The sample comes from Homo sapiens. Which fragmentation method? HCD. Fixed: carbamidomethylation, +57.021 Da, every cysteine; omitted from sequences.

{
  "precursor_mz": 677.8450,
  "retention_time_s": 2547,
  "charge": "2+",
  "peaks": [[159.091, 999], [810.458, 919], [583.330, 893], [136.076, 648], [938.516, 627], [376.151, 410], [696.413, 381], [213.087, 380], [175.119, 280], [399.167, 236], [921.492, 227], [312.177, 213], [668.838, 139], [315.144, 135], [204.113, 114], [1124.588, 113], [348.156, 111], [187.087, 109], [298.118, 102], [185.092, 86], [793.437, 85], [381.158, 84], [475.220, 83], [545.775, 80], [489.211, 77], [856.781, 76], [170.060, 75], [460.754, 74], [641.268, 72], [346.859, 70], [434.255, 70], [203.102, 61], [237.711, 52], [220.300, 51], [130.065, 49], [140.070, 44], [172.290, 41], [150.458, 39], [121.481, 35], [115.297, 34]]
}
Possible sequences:
* ETWQNLGTLHR (0.99)
Molecular formula: C59H91N19O18
Calculated mass: 1353.6789 Da
Precursor mass error: -2.6 ppm
Measured neutral mass: 1353.675 Da
Order not shown by the fragments: E1-T2, G7-L9
Annotated peaks: y1 (175.119); y2 (312.177); y5 (583.330); y6 (696.413); y7 (810.458); y8 (938.516); y9 (1124.588); y7-NH3 (793.437); y8-NH3 (921.492); y8-H2O++ (460.754); b2-H2O (213.087); b3-H2O (399.167); b5-H2O (641.268); a2 (203.102); p-H2O++ (668.838); internal-WQ (315.144); imm. W (159.091)